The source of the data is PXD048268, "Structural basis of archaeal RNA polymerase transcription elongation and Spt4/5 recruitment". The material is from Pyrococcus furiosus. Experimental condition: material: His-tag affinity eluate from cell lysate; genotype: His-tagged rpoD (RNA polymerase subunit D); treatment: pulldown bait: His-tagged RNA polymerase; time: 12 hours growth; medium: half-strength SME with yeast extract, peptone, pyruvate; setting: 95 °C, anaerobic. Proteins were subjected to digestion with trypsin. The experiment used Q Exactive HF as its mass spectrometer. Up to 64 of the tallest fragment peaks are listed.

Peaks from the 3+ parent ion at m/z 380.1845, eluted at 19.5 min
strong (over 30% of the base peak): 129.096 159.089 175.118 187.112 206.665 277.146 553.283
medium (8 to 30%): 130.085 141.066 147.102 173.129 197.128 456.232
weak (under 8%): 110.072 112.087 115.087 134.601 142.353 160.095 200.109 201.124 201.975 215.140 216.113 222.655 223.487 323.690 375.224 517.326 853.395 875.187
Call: ADVGGWPGHSR - secure, 99%
Chemical formula: C49H71N17O15; Monoisotopic mass: 1137.5316 Da; Explained intensity: 48%; Cleavages seen: 4 of 10; Protein match: Fructose-1,6-bisphosphate aldolase/phosphatase (fbp, Q8U359); Residues: 14-24; Organism: Pyrococcus furiosus; Observed mass: 1137.532 Da; Residues the ladder does not order: A1-W6, H9-S10
Marked peaks: y1 +R at 175.118; y3 2+ +HS at 200.109; y4 +G at 456.232; y5 +P at 553.283; y5 2+ at 277.146; imm. H at 110.072; imm. R-NH3 at 112.087; imm. W at 159.089